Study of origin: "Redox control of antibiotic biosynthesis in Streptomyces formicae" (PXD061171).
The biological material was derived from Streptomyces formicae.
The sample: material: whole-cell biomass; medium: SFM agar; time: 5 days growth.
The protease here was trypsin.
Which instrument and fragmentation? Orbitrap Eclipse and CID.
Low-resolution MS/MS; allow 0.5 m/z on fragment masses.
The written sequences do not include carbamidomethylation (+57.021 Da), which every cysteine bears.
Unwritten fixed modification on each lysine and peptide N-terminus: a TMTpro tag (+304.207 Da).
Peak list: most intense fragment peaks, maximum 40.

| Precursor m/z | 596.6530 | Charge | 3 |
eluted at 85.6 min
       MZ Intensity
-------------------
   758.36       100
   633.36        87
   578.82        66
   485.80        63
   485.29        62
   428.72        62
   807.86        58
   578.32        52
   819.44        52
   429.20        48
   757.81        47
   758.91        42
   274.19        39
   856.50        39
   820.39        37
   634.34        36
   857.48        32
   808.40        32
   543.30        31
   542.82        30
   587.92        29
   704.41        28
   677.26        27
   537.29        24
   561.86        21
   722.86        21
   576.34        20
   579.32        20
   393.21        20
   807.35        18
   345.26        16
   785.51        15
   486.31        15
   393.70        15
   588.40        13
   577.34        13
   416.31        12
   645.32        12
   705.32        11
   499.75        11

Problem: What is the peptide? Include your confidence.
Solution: YVFAAIDAGCAAVR
Assignment confidence: 99%

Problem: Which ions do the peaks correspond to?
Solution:
274.19: y2
345.26: y3
416.31: y4
543.30: b7^2
576.34: y5
578.82: b8^2
633.36: y6
634.34: y6 13C
704.41: y7
705.32: y7 13C
722.86: b11^2
758.36: b12^2
785.51: b4
807.86: b13^2
819.44: y8
856.50: b5

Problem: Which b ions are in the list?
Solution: b4, b5, b7, b8, b11, b12 and b13.

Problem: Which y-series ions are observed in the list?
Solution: y2, y3, y4, y5, y6, y7 and y8.

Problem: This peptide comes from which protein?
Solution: 4-hydroxy-3-methylbut-2-en-1-yl diphosphate synthase (flavodoxin) (ispG, A0A291QKR2), residues 106 to 119.

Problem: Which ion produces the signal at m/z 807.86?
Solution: Ion b13^2 is the peak at m/z 807.86: the first 13 residues (YVFAAIDAGCAAV), charge 2+.